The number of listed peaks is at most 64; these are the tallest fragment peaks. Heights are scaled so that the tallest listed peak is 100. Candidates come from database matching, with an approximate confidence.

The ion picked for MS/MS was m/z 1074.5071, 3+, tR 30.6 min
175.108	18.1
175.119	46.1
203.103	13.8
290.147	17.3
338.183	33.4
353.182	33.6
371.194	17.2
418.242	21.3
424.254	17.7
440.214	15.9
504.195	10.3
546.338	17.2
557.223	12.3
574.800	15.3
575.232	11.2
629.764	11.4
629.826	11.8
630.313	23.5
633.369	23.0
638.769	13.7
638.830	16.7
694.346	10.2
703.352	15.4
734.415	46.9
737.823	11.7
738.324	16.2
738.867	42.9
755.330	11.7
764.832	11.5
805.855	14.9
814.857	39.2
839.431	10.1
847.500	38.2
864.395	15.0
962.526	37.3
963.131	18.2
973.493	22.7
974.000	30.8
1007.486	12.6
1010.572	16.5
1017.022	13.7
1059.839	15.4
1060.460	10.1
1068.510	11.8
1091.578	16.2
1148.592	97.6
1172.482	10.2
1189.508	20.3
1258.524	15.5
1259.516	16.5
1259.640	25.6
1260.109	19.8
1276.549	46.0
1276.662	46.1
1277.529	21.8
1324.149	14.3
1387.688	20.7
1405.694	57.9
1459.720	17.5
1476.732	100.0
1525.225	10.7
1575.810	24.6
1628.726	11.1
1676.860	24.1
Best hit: TTDEGAKNNEESPTATVAEQGEDITSKKDR
ID confidence: 0.99
PTMs: none
Elemental formula: C129H213N39O57
Calculated mass: 3220.4968 Da
Mass error: +0.8 ppm
Cleavages seen: 23 of 29
From protein: Peptidyl-prolyl cis-trans isomerase FKBP5 (FKBP5, Q13451)
Residues: 2-31
Taxon: Homo sapiens
Labelled peaks:
1476.732: y13
1148.592: y10
1405.694: y12
734.415: y6
175.119: y1
1276.662: y11
738.867: y13²⁺
814.857: b16-H2O²⁺
847.500: y7
962.526: y8
974.000: y18²⁺+i
1575.810: y14
1676.860: y15
630.313: y11-NH3²⁺
633.369: y5
973.493: y18²⁺
418.242: y3
1387.688: y12-H2O
1189.508: b11
1260.109: y23²⁺
175.108: a2
424.254: y7²⁺
1459.720: y13-NH3
290.147: y2
371.194: internal-PTAT
546.338: y4
638.830: y11²⁺
1259.516: b12-NH3
1091.578: y9
738.324: b14²⁺+i
1258.524: b12-H2O
703.352: y12²⁺
574.800: y10²⁺
864.395: b17-H2O²⁺
1324.149: y24²⁺
203.103: b2
638.769: b12²⁺
1017.022: y19²⁺
557.223: b6-H2O
629.826: y11-H2O²⁺
1068.510: parent-H2O³⁺
737.823: b14²⁺
764.832: b15-NH3²⁺
629.764: b12-H2O²⁺
575.232: b6
504.195: b5
1172.482: b11-NH3
694.346: y12-H2O²⁺
1060.460: b10

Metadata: The sample derives from Homo sapiens. The sample: clinical group: histologically normal; time: fetal; material: ovary; extract: basic reversed-phase peptide fractionation; method: basic reversed-phase fractionation, LTQ Orbitrap Elite; fraction: 08. Protease used: trypsin. For these spectra the fragmentation method was HCD.